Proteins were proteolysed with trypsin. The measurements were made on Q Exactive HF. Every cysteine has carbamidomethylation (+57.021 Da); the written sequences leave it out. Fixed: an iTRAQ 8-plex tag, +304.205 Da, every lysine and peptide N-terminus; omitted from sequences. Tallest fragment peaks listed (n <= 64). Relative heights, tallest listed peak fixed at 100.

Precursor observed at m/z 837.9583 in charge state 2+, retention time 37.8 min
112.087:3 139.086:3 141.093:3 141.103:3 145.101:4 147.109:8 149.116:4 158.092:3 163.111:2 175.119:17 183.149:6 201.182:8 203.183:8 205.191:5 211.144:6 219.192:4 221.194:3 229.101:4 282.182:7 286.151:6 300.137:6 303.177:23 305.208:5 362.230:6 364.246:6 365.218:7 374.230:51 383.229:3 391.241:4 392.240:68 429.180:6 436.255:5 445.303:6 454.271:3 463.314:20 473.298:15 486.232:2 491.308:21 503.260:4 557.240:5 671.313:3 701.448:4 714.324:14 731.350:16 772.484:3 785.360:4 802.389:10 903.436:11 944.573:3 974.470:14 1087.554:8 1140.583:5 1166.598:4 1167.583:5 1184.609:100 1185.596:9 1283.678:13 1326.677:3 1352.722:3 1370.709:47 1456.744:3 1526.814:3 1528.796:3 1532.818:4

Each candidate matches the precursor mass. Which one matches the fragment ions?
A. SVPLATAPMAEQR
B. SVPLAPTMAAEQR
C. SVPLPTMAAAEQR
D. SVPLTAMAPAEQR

Best fit: A
b and y ions with a match: 15 for A, 12 for B, 10 for C and 11 for D.

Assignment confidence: very strong
Ions assigned:
175.12,y1
303.18,y2
503.26,y4
731.35,y6
802.39,y7
903.44,y8
974.47,y9
1087.55,y10
1184.61,y11
1283.68,y12
392.24,b1
491.31,b2
701.45,b4
772.48,b5
944.57,b7
158.09,y1-NH3
286.15,y2-NH3
486.23,y4-NH3
714.32,y6-NH3
785.36,y7-NH3
1166.60,y11-H2O
1167.58,y11-NH3
473.30,b2-H2O
364.25,a1
463.31,a2
183.15,PL-CO internal
211.14,PL internal
229.10,PM internal
282.18,PLA internal
300.14,APM internal
383.23,PLAT internal
429.18,PMAE internal
557.24,PMAEQ internal
112.09,imm(R-NH3)